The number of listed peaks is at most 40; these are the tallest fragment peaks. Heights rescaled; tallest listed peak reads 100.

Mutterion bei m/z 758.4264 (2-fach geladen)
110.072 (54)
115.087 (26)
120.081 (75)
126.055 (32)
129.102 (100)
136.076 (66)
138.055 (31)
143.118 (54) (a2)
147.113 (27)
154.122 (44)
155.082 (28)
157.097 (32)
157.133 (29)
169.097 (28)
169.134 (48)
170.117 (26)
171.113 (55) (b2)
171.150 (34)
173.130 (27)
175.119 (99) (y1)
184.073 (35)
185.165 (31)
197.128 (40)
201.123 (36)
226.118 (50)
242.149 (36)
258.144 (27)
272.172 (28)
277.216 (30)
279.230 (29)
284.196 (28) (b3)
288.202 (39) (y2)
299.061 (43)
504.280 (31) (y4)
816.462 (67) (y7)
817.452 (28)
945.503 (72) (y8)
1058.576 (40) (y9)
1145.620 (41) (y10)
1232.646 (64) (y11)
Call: GLISSIEAQLSELR (prob. 0.99)
Formula: C65H114N18O23
Calculated monoisotopic mass: 1514.8304 Da
Mass error: +5.2 ppm
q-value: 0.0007
Protein match: Keratin, type I cytoskeletal 13 (KRT13, P13646)
Position in protein: 365-378
Precursor neutral mass: 1514.838 Da
Peptide ends: one end was not made by the enzyme
Stretches of unproven order: G1-L2, A8-L10, S11-E12

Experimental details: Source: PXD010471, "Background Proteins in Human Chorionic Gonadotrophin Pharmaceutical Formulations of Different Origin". The sample is from Homo sapiens. The digest was prepared with trypsin. Fragmentation was carried out by HCD, with Q Exactive as the instrument.